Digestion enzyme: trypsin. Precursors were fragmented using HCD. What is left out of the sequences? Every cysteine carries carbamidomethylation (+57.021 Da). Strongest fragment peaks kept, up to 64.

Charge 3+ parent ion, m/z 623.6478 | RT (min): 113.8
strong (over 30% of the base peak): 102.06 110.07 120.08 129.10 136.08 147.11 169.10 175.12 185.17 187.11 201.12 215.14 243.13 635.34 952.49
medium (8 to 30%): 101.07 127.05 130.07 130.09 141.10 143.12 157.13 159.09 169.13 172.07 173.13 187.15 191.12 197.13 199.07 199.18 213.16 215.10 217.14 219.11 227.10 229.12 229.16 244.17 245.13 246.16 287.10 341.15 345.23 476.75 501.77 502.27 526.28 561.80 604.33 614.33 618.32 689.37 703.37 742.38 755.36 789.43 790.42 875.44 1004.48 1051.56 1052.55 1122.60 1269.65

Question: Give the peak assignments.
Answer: {"175.12": "y1+", "246.16": "y2+", "789.43": "y7+", "952.49": "y8+", "476.75": "y8++", "1051.56": "y9+", "526.28": "y9++", "1122.60": "y10+", "561.80": "y10++", "1269.65": "y11+", "635.34": "y11++", "742.38": "y13++", "215.10": "b2+", "187.11": "a2+", "287.10": "internal-DGN", "102.06": "immonium E", "120.08": "immonium F", "136.08": "immonium Y"}

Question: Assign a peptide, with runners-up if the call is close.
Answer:
- VDGNDVFAVYNATKEAR: 99%

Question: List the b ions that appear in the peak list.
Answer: b2.

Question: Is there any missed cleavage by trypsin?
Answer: Yes: after K14 (1 in all).

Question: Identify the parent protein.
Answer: 2-oxoisovalerate dehydrogenase subunit alpha, mitochondrial (BCKDHA, P12694), residues 298 to 314.